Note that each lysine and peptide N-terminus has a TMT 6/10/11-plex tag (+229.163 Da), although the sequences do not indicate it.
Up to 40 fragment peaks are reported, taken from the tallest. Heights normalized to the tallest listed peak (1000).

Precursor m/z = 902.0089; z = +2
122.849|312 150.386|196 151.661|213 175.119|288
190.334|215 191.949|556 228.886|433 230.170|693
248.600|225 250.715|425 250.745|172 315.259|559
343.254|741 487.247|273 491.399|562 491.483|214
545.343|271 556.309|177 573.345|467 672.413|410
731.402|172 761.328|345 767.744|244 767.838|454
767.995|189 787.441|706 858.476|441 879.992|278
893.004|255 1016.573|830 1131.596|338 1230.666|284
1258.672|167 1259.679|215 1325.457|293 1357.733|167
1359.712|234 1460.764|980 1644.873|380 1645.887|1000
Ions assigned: 175.12: y1 +R, 545.34: y5, 731.40: y7 +GE, 1016.57: y10 +ALT, 1131.60: y11 +D, 1230.67: y12 +V, 1359.71: y13 +E, 1460.76: y14 +T, 343.25: b1 +I, 573.35: b3 +TE, 672.41: b4 +V, 787.44: b5 +D, 858.48: b6 +A, 1258.67: b10, 1357.73: b11 +V, 315.26: a1, 893.00: prec-H2O++, 230.17: whole tag, 1259.68: b10 M+1
Candidates: {"ITEVDALTGEVIGTR": "high, 99%"}
Bonds covered: 10 of 14
Protein match: UvrABC system protein B (uvrB, A0AAX0K4U5)
Position in protein: 229-243
Precursor neutral mass: 1802.003 Da

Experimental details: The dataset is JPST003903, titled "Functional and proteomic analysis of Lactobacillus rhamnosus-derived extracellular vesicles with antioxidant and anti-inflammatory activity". The sample was obtained from Lacticaseibacillus rhamnosus. Sample conditions: strain: BS-Pro-8 (KCTC 15876BP); material: bacterial vesicles (extracellular vesicles and cell-derived vesicles, pooled); method: TMT 6-plex, nano-LC C18, Orbitrap Exploris 480; tmt channels: extracellular vesicles and cell-derived vesicles. Digest: trypsin. Fragmentation was done with HCD.